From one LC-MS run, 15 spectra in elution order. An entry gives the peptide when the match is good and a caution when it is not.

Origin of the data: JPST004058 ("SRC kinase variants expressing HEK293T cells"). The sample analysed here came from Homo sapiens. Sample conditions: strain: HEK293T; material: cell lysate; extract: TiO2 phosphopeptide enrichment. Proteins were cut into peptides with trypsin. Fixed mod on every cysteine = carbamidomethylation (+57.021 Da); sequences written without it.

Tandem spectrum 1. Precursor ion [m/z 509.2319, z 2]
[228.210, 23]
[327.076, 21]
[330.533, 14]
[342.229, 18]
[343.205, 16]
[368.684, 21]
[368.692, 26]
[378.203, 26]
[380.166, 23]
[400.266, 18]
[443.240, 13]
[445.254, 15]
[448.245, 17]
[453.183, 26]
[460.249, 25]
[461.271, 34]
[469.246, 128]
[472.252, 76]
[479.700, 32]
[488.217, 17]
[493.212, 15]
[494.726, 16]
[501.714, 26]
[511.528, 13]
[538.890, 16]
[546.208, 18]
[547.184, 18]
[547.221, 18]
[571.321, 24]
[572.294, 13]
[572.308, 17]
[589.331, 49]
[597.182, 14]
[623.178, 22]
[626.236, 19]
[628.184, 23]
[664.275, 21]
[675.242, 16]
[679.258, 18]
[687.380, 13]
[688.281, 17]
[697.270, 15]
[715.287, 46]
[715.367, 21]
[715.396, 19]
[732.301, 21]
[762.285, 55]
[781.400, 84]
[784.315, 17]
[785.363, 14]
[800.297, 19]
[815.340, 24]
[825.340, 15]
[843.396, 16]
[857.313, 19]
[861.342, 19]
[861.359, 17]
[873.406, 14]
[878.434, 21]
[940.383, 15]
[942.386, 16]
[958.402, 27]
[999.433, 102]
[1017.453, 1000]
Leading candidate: RVSEY[Phospho]QR
Assignment confidence: probable
Backbone bonds with an ion: 5 of 6
Annotation:
1017.453 parent+
472.252 b4+
762.285 y5+
715.287 b5+
460.249 parent-H3PO4++
861.342 y6+
546.208 y3+
343.205 b3+
675.242 y4+
825.340 b6-H2O+
697.270 b5-H2O+

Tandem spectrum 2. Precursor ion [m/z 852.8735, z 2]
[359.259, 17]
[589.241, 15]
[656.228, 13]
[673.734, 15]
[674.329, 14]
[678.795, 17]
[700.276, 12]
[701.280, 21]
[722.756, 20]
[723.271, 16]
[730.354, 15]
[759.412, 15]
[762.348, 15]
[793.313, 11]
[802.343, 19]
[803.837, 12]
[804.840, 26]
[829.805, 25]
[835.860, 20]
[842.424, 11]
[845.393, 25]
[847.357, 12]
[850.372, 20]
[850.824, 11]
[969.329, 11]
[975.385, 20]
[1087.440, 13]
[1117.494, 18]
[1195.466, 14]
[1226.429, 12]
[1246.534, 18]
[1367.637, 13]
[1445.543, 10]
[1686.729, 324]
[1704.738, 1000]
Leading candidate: EKSDEEEQQY[Phospho]VIK
Assignment confidence: probable
Backbone bonds with an ion: 4 of 12
Annotation:
975.385 b8+
359.259 y3+
723.271 b11++
589.241 b5+
673.734 b10++
730.354 y5+
700.276 b6-H2O+
1445.543 b11+

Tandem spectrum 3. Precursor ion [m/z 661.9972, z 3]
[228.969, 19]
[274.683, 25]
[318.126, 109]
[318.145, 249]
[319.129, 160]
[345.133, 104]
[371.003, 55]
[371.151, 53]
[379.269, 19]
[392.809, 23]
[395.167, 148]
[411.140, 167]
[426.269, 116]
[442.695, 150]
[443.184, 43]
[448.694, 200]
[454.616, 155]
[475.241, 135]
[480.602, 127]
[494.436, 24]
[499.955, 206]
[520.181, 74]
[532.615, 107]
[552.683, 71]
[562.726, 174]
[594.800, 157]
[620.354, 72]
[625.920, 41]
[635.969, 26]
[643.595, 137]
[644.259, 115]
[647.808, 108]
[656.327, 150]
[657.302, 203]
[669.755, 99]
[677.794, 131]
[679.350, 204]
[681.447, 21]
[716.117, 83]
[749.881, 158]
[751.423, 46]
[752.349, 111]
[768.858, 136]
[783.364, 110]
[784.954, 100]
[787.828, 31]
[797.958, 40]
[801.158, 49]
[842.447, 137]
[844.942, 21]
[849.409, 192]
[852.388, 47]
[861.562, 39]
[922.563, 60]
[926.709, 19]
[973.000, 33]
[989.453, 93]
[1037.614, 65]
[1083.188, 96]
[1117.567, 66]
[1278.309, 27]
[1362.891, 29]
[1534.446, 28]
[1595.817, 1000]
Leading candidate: SETAPAAPAAPAPAEKT[Phospho]PVK
Assignment confidence: probable
Backbone bonds with an ion: 6 of 19
Annotation:
1595.817 y16+
849.409 b10-H2O+
749.881 y15++
594.800 y11++
656.327 parent-NH3+++
475.241 y8++
426.269 y4-H3PO4+
318.126 b3+
784.954 y17-H3PO4++
1117.567 y10+
371.151 b4-H2O+

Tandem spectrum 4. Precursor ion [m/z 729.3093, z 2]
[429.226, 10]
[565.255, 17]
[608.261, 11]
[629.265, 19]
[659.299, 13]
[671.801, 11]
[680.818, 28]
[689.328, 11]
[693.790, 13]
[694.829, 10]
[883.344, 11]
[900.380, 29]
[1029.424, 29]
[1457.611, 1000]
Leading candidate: AEEVEYYY[Phospho]RR
Assignment confidence: outside chance
Competing matches: AEEVEYY[Phospho]YRR (outside chance); AEEVEY[Phospho]YYRR (outside chance)
The site of the modification is ambiguous.
Annotation (first sequence):
1457.611 parent+
1029.424 y6+
900.380 y5+
629.265 y8++
693.790 y9++
883.344 y5-NH3+

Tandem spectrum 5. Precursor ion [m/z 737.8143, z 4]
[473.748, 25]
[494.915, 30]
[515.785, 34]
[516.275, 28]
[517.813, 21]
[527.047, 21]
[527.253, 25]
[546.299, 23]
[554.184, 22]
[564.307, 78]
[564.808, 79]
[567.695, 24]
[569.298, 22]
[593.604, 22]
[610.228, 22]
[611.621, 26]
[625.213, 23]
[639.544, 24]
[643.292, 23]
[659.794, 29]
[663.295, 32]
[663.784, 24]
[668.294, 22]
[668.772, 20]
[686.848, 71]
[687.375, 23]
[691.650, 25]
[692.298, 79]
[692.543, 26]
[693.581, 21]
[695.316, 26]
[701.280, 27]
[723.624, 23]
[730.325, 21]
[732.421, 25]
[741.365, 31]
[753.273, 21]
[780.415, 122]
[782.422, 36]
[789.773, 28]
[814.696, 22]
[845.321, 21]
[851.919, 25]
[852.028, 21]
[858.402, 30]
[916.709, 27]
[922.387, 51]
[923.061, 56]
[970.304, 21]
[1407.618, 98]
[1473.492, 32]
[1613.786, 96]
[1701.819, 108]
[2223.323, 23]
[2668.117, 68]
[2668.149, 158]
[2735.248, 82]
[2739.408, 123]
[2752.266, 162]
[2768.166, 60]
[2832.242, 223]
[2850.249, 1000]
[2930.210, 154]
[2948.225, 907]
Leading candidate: LS[Phospho]PERSSDS[Phospho]ESNENEPHLPHGVSQR
Assignment confidence: outside chance
Competing matches: LS[Phospho]PERSSDSES[Phospho]NENEPHLPHGVSQR (outside chance); LS[Phospho]PERSS[Phospho]DSESNENEPHLPHGVSQR (outside chance); LS[Phospho]PERS[Phospho]SDSESNENEPHLPHGVSQR (outside chance)
The site of the modification is ambiguous.
Annotation (first sequence):
2948.225 parent+
2668.149 y23+
780.415 y7+
1613.786 y14+
564.808 y10++ isotope
564.307 y10++
515.785 y9++
663.295 b5+
741.365 y13-H2O++
789.773 b13++
546.299 y5+
723.624 b18+++
814.696 y21+++

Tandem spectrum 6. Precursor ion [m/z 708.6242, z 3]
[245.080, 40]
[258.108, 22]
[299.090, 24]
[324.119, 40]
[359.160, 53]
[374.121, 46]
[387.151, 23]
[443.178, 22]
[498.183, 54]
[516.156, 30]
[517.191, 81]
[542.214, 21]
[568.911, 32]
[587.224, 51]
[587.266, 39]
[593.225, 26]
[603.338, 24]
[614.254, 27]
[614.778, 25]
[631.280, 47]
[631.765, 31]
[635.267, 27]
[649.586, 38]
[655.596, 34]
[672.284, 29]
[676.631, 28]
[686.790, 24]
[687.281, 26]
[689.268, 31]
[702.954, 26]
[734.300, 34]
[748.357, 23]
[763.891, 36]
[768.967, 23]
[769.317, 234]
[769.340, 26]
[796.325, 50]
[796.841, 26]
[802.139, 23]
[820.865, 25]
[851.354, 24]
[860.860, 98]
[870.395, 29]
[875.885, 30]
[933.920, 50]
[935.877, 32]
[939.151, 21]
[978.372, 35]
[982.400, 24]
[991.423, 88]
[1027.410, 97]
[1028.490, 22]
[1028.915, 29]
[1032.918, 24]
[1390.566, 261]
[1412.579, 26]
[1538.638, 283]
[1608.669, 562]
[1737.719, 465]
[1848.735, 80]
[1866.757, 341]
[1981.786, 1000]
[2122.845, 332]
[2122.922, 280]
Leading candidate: AADEEAFEDNSEEY[Phospho]IRR
Assignment confidence: probable
Backbone bonds with an ion: 7 of 16
Annotation:
1981.786 y15+
1608.669 y12+
1737.719 y13+
1866.757 y14+
1390.566 y10+
769.317 y11++
1848.735 y14-H2O+
498.183 b5-H2O+
796.325 y12-NH3++
374.121 DEE internal
978.372 b9+
734.300 b7+
702.954 parent-NH3+++
387.151 b4+
258.108 b3+

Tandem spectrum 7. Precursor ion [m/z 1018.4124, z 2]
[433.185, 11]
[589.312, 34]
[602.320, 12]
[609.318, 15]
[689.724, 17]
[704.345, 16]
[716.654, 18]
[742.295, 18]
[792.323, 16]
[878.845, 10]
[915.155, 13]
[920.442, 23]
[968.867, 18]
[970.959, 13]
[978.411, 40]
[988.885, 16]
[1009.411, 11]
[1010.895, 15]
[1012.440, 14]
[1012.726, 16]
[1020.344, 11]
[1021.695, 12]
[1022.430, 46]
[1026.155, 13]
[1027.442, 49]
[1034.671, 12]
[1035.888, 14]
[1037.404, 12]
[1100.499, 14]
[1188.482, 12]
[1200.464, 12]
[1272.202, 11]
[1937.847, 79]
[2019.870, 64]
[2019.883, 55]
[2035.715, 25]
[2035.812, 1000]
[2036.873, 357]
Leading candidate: RLAAQES[Phospho]S[Phospho]EAEDMSVPR
Assignment confidence: uncertain
Annotation:
2035.812 parent+
589.312 y5+
704.345 y6+
1200.464 y10+
1009.411 parent-H2O++

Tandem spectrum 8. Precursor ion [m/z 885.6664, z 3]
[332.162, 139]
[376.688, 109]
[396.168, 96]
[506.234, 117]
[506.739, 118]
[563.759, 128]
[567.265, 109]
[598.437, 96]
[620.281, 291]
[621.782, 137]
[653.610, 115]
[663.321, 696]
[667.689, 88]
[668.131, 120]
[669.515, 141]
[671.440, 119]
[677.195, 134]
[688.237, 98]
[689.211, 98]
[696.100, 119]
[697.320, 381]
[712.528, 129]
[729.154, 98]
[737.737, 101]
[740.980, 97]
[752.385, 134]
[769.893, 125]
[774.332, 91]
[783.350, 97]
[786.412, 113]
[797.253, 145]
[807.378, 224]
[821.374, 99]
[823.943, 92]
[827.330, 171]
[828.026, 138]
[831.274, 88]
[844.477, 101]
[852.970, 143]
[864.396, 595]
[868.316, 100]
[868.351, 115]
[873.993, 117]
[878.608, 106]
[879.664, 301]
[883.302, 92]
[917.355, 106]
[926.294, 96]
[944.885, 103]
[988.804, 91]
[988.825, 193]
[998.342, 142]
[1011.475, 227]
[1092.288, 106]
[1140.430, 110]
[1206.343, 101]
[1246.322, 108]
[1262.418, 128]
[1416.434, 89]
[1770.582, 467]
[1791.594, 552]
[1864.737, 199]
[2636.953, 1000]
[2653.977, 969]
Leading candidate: GFGDGY[Phospho]NGY[Phospho]GGGPGGGNFGGSPGYGGGR
Assignment confidence: probable
Backbone bonds with an ion: 8 of 27
Annotation:
663.321 y7+
864.396 y10+
1791.594 b18+
697.320 y16++
879.664 parent-H2O+++
620.281 y14++
1011.475 y11+
807.378 y9+
1864.737 y21+
332.162 y7++
677.195 b6+
506.739 y11++ isotope
506.234 y11++
774.332 y19-NH3++
1416.434 b14+

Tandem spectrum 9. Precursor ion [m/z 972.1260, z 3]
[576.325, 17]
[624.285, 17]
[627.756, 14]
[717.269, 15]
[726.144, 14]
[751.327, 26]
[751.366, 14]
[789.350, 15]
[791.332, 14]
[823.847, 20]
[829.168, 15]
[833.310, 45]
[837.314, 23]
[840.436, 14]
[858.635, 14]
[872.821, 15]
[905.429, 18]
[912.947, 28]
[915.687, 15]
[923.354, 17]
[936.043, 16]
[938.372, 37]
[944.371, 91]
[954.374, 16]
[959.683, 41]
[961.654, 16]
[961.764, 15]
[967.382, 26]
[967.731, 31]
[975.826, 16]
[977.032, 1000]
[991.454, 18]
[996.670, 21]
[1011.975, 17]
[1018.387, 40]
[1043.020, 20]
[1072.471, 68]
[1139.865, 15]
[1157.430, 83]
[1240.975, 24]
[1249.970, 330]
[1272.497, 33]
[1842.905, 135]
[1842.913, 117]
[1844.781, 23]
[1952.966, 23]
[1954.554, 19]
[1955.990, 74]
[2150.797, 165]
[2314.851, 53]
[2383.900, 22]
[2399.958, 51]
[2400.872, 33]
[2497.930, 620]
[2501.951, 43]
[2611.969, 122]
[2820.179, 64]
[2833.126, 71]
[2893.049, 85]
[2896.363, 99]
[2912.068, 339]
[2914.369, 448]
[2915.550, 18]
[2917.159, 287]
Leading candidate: EAEEEELEIPPQY[Phospho]QAGGSGIHRPVAK
Assignment confidence: uncertain
Competing matches: EAEEEELEIPPQYQAGGS[Phospho]GIHRPVAK (outside chance)
The site of the modification is ambiguous.
Annotation (first sequence):
2914.369 parent+
1842.905 y17+
1955.990 y18+
1072.471 b9+
912.947 y17-H2O++
1043.020 y19++
905.429 y24+++

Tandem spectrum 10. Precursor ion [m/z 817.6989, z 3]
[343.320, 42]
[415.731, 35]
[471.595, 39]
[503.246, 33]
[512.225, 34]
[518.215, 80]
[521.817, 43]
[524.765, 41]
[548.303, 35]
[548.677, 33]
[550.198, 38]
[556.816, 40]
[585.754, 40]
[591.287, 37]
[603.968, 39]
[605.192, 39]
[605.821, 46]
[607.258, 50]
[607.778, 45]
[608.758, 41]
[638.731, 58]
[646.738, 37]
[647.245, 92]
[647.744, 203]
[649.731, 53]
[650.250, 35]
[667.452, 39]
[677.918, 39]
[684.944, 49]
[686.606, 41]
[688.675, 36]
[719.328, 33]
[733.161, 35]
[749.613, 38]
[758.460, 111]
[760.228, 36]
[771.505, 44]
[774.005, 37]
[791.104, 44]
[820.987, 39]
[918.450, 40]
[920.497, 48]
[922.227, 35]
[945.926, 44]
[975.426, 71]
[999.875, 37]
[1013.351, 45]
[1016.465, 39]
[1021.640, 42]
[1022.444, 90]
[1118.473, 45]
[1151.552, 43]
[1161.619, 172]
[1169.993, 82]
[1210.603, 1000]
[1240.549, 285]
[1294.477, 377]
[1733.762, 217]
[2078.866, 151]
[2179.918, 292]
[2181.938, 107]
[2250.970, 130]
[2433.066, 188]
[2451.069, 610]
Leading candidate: ISATEDTPEAEGEVPELY[Phospho]HQR
Assignment confidence: favoured
Competing matches: SFFLGRMET[Phospho]CCSHLGLRSGR (outside chance)
More than one sequence is compatible with the scan.
Annotation (first sequence):
2451.069 parent+
2179.918 y18+
1733.762 y14+
2078.866 y17+
2250.970 y19+
1022.444 y7+
975.426 y16++

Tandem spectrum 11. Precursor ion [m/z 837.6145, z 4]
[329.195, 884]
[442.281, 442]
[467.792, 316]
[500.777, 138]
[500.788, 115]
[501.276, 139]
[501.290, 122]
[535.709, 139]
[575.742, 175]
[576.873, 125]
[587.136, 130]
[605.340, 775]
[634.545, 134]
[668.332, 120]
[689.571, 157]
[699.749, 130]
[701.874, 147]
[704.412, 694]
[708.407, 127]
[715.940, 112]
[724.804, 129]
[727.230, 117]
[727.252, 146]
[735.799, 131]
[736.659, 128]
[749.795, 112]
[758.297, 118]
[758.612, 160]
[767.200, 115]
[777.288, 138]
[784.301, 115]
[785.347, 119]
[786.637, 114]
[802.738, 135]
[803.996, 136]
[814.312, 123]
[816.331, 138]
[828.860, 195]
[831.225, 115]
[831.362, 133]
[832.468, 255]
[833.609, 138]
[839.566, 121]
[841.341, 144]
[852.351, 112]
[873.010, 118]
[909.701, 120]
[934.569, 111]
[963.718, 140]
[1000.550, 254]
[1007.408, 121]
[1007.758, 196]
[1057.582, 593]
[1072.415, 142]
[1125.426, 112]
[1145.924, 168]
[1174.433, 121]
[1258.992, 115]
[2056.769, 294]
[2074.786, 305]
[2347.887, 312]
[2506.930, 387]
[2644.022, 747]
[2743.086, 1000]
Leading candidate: RRTCET[Phospho]GEPMEAESGDTSSEGPAQVYLPGR
Assignment confidence: uncertain
Competing matches: RRT[Phospho]CETGEPMEAESGDTSSEGPAQVYLPGR (uncertain)
The site of the modification is ambiguous.
Annotation (first sequence):
2743.086 b25+
329.195 y3+
605.340 y5+
2644.022 b24+
704.412 y6+
1057.582 y10+
442.281 y4+
2347.887 b21+
2074.786 b18+
2056.769 b18-H2O+
832.468 y7+
1000.550 y9+
1145.924 b20++
1072.415 b19-H2O++
501.276 y9++ isotope
535.709 b8++
500.777 y9++
814.312 b13++
1174.433 b21++
749.795 b12++

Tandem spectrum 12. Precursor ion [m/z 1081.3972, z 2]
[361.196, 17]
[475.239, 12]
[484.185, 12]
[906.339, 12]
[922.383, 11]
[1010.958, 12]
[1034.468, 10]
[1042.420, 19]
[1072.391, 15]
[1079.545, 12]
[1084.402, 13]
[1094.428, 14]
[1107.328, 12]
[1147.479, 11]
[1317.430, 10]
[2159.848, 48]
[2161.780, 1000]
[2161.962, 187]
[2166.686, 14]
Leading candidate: AMMSQSGHEY[Phospho]DPINY[Phospho]MK
Assignment confidence: uncertain
Competing matches: AMMS[Phospho]QSGHEYDPINY[Phospho]MK (outside chance); AMMSQS[Phospho]GHEYDPINY[Phospho]MK (outside chance)
The site of the modification is ambiguous.
Annotation (first sequence):
2161.780 parent+
1072.391 parent-H2O++
906.339 y14-NH3++
1317.430 b11+

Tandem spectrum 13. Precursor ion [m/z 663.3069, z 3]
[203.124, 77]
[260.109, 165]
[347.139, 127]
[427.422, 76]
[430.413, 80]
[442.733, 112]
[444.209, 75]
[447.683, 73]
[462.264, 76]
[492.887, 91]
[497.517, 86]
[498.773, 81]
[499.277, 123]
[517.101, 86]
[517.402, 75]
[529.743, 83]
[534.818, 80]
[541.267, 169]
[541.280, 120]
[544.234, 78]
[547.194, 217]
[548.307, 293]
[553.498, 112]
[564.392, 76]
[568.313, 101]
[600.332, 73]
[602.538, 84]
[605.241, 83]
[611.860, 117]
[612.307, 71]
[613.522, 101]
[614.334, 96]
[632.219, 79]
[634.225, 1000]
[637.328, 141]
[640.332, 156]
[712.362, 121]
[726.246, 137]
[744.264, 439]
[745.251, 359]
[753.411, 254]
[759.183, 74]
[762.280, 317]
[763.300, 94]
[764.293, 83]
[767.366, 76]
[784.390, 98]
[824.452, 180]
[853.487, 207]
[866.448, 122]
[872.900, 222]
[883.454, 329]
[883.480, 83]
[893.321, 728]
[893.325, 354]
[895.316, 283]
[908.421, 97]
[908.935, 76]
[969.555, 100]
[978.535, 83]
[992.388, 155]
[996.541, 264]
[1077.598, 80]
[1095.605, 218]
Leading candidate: ATAPVQSEVLVMQSEY[Phospho]R
Assignment confidence: probable
Backbone bonds with an ion: 10 of 16
Annotation:
634.225 y4+
893.321 y6+
744.264 y5-H2O+
745.251 y5-NH3+
883.454 b9+
762.280 y5+
996.541 b10+
872.900 y14++
1095.605 b11+
547.194 y3+
640.332 PVQSEV internal
992.388 y7+
637.328 b7-H2O+
347.139 MQS internal
568.313 b6+
784.390 b8+
908.421 y15++
978.535 b10-H2O+
1077.598 b11-H2O+
544.234 y8-H2O++
767.366 b8-NH3+
444.209 VQSE internal

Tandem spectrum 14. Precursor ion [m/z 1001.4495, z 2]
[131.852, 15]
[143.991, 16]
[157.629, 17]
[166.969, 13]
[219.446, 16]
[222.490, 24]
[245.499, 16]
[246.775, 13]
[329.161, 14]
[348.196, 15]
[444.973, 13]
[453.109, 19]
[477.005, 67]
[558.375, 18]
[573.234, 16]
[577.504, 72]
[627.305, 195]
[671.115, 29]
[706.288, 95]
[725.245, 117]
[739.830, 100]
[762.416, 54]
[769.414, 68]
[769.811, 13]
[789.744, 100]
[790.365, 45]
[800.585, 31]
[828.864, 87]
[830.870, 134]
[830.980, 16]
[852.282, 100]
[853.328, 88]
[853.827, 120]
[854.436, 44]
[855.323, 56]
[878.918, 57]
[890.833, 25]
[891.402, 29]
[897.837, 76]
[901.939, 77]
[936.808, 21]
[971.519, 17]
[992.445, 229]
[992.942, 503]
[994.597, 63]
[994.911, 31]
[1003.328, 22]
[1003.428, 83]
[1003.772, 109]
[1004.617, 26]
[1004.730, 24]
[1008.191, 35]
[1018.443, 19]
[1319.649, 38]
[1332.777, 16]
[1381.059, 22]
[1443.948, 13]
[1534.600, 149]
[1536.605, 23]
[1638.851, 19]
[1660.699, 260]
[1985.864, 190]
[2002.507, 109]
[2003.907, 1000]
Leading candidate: EVIKPY[Phospho]DWTYTTDYK
Assignment confidence: probable
Backbone bonds with an ion: 4 of 14
Annotation:
992.942 parent-NH3++
1660.699 y12+
992.445 parent-H2O++
627.305 y5+
790.365 y6+
891.402 y7+

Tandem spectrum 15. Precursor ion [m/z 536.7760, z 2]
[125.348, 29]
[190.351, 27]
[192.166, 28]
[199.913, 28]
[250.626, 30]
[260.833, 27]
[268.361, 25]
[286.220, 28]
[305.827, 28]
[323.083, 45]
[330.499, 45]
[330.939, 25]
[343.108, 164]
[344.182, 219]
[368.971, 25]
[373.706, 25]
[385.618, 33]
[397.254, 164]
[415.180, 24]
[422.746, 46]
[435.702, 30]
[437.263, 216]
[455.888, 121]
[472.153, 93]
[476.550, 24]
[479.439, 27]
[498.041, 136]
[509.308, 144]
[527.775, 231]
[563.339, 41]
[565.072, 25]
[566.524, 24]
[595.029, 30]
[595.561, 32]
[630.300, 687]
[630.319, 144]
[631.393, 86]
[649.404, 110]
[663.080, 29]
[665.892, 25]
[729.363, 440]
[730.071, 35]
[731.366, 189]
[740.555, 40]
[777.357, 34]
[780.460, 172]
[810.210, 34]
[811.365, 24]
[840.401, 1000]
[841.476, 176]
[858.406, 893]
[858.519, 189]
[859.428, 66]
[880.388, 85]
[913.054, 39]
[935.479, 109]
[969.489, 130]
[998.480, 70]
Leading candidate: TLEVY[Phospho]LVR
Assignment confidence: probable
Backbone bonds with an ion: 3 of 7
Annotation:
840.401 y6-H2O+
858.406 y6+
630.300 y4+
729.363 y5+
527.775 parent-H2O++
344.182 b3+
343.108 VY[Phospho] internal